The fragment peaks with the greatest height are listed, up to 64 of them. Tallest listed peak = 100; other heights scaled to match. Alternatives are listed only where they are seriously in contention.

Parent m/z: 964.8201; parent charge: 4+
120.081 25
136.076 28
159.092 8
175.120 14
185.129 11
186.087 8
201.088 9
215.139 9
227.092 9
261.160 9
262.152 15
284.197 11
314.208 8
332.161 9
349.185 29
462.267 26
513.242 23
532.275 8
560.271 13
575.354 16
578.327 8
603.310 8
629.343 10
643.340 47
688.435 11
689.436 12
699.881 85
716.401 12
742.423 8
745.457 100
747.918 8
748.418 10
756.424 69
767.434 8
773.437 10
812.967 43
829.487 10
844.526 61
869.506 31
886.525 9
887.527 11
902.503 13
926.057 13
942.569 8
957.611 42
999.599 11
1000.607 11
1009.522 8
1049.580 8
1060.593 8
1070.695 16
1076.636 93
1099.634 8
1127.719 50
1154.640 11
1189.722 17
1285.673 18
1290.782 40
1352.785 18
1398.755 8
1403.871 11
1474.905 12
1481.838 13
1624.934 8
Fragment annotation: 120.081 is immonium F, 136.076 is immonium Y, 175.120 is y1, 185.129 is int. AL, 186.087 is b2, 201.088 is int. AE, 261.160 is int. LF, 262.152 is y2, 284.197 is int. GLI, 314.208 is int. ILS, 332.161 is y3-NH3, 349.185 is y3, 462.267 is y4, 513.242 is b5, 575.354 is y5, 643.340 is b12^2, 688.435 is y6, 699.881 is b13^2, 745.457 is y7, 747.918 is b14-NH3^2, 748.418 is b14-NH3^2+i, 756.424 is b14^2, 812.967 is b15^2, 844.526 is y8, 869.506 is b16^2, 926.057 is b17^2, 957.611 is y9, 999.599 is b18^2, 1070.695 is y10, 1099.634 is b20^2, 1127.719 is y11, 1154.640 is b11, 1285.673 is b12, 1290.782 is y12, 1398.755 is b13, 1403.871 is y13, 1474.905 is y14, 1624.934 is b15
Rank 1: ANAQQPKLFVGMILILIFAEALALYGLIVGIILSSR - near certain
Mods: none
Chemical formula: C183H303N43O45S
Calculated monoisotopic mass: 3855.2464 Da
Error: +1.3 ppm
Explained intensity: 73%
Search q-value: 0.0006

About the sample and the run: Proteins were subjected to digestion with trypsin. Recorded with HCD fragmentation (instrument: Orbitrap Exploris 240).